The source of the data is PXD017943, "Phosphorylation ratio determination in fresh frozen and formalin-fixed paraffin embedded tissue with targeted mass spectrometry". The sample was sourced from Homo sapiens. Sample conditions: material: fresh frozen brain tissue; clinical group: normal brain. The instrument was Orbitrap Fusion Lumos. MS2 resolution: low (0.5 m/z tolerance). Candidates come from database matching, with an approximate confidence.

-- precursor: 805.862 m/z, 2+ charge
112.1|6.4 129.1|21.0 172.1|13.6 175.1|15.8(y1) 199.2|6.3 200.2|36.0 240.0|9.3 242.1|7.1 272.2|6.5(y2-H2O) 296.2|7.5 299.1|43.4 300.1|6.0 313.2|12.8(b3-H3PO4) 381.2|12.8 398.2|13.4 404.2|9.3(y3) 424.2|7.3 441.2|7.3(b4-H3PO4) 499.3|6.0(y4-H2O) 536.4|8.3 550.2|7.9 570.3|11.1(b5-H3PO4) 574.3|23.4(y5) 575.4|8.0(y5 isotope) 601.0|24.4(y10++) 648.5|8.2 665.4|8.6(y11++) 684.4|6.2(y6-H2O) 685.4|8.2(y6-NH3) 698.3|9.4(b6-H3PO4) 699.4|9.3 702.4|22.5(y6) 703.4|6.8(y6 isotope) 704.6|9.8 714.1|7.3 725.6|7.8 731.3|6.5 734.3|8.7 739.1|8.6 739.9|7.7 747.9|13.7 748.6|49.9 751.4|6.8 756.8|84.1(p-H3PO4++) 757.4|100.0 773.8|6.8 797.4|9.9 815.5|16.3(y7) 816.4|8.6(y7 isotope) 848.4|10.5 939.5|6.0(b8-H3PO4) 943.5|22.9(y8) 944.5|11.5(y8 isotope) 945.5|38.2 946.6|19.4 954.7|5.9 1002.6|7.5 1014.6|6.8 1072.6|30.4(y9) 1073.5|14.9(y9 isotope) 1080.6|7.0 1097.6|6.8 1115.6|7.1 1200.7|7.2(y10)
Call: S[+79.9663]NEKEQLQGLNDR (confident, 99%)
Calculated mass: 1609.7097 Da
Explained intensity: 40%
Protein match: Neurofilament medium polypeptide (NEFM, P07197)
Organism: Homo sapiens
Order taken from the database: S1-N2, G9-L10, N11-D12